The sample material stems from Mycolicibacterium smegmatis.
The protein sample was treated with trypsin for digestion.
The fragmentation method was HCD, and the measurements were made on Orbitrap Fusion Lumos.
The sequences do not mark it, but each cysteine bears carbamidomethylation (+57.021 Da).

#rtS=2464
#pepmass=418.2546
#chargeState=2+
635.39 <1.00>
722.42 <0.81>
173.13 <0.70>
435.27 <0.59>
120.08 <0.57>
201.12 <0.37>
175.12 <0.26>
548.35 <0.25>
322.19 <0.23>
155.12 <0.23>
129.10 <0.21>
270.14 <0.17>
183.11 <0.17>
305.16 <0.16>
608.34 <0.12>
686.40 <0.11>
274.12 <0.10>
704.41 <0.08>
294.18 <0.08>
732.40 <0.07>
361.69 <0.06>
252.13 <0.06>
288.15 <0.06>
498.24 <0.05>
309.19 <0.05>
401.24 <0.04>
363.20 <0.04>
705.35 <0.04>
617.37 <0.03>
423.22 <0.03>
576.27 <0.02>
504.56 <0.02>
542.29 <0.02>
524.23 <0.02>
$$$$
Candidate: LSSLLFR - 0.99
PTMs: none
Chemical formula: C39H66N10O10
Mass error: -2.0 ppm
Backbone bonds with an ion: 6 of 6
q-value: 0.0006
Order taken from the database: none
Fragment annotation: 635.39 y(5) | 722.42 y(6) | 173.13 a(2) | 435.27 y(3) | 120.08 imm F | 201.12 b(2) | 175.12 y(1) | 548.35 y(4) | 322.19 y(2) | 270.14 b(3)-H2O | 183.11 b(2)-H2O | 305.16 y(2)-NH3 | 704.41 y(6)-H2O | 288.15 b(3) | 309.19 y(5)-H2O++ | 401.24 b(4) | 617.37 y(5)-H2O